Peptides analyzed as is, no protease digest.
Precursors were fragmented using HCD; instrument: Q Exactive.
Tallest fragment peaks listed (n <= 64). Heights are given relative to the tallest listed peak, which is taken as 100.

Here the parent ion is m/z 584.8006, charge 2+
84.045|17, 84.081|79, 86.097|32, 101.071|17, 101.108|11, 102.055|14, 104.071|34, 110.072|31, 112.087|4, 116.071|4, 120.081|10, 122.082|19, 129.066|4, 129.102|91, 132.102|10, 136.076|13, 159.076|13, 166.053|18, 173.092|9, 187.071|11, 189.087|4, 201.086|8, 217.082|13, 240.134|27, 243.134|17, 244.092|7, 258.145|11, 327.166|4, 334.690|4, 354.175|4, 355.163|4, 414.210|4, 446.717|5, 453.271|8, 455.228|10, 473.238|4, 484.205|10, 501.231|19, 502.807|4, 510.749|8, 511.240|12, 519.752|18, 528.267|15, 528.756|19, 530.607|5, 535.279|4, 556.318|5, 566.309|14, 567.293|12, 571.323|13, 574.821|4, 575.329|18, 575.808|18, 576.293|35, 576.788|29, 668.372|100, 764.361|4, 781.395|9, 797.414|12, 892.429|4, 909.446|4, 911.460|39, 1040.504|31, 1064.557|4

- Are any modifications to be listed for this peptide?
  No, none to report.

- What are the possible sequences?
  KENEPPGREL (very high)

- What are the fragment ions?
  84.05 imm(E-H2O), 84.08 imm(K-NH3), 86.10 imm(L/I), 101.11 a1, 102.06 imm(E), 112.09 imm(R-NH3), 132.10 y1, 240.13 b2-H2O, 243.13 y2-H2O, 258.15 b2, 334.69 y6^2, 354.18 b3-H2O, 355.16 b3-NH3, 473.24 a4, 484.21 b4-NH3, 501.23 b4, 571.32 y5, 576.29 prec-NH3^2, 668.37 y6, 797.41 y7, 911.46 y8, 1040.50 y9

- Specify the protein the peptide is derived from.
  Sororin (CDCA5, Q96FF9), residues 88 to 97.

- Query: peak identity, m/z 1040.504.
  m/z: 1040.504 | Ion: y9 | Description: the last 9 residues (ENEPPGREL), charge 1+